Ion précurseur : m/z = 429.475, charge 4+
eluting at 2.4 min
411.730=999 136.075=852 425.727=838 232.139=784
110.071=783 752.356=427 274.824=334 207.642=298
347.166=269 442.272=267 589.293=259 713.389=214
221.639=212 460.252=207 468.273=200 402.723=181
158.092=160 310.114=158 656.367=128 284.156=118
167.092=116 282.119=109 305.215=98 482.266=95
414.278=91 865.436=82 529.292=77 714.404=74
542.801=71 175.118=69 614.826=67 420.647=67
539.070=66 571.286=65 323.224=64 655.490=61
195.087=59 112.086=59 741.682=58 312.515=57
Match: (+304.21)-HVDGHLYELDGR [99%]
Molecular formula: C69[13C]7H116N20[15N]2O23
Monoisotopic mass: 1713.8759 Da
Intensity explained: 70%
Backbone bonds with an ion: 10 of 11
Taxon: Homo sapiens
Residues the ladder does not order: V2-D3
Peak assignments: Imm-H at 110.071, Imm-R-NH3 at 112.086, Imm-Y at 136.075, y1-NH3 at 158.092, internal GH-CO at 167.092, y1 at 175.118, internal GH at 195.087, b1²⁺ at 221.639, y2 at 232.139, b5³⁺ at 284.156, cleaved tag at 305.215, internal DGH at 310.114, y3 at 347.166, a1 at 414.278, b5²⁺ at 425.727, b1 at 442.272, y4 at 460.252, b6²⁺ at 482.266, y5-H2O at 571.286, y5 at 589.293, b3 at 656.367, b4 at 713.389, y6 at 752.356, y7 at 865.436

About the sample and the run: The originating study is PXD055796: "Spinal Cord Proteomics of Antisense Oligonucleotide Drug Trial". The sample derives from Homo sapiens. Recorded for this sample: run type: fraction series; material: spinal cord tissue; extract: high-pH reversed-phase peptide fraction; fraction: 49. Digested with trypsin. Precursors were fragmented using HCD; instrument: Orbitrap Astral.